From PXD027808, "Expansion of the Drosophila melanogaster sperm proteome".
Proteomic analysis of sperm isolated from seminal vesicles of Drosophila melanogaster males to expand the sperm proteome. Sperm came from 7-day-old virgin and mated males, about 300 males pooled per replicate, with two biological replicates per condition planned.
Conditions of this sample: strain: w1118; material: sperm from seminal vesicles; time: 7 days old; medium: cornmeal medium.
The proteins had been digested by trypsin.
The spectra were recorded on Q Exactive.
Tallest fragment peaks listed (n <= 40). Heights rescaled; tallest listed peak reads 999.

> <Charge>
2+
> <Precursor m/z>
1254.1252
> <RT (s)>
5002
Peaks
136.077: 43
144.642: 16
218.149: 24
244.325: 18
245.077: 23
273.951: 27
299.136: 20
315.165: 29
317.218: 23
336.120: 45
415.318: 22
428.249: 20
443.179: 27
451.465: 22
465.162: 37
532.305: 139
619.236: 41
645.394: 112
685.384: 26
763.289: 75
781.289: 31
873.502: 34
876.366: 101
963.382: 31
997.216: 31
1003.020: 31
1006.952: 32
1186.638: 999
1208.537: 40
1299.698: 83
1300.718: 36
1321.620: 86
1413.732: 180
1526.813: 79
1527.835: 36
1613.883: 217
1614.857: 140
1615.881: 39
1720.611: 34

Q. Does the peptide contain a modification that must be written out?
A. No, there is none to report.

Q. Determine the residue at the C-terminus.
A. K (lysine).

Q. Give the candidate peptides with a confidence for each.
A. YGDETAGSISLNIPTDEVLSQVAK
Est. probability: 99%

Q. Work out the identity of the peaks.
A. {"136.077": "Y immonium", "218.149": "y2", "245.077": "DE internal", "315.165": "SLN internal", "317.218": "y3", "336.120": "b3", "428.249": "y4-NH3", "465.162": "b4", "532.305": "y5", "619.236": "b6-H2O", "645.394": "y6", "763.289": "b8-H2O", "781.289": "b8", "873.502": "y8", "876.366": "b9-H2O", "1186.638": "y11", "1208.537": "b12", "1299.698": "y12", "1321.620": "b13", "1413.732": "y13", "1526.813": "y14", "1613.883": "y15"}

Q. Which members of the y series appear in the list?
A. y2, y3, y5, y6, y8, y11, y12, y13, y14 and y15.

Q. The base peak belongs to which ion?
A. The peak at m/z 1186.638 is assigned to y11, which represents the last 11 residues (PTDEVLSQVAK), charge 1+.

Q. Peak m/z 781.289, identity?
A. m/z 781.289 is b8: the first 8 residues (YGDETAGS), charge 1+.

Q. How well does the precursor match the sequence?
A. The theoretical m/z is 1254.1292, which gives an error of -3.2 ppm.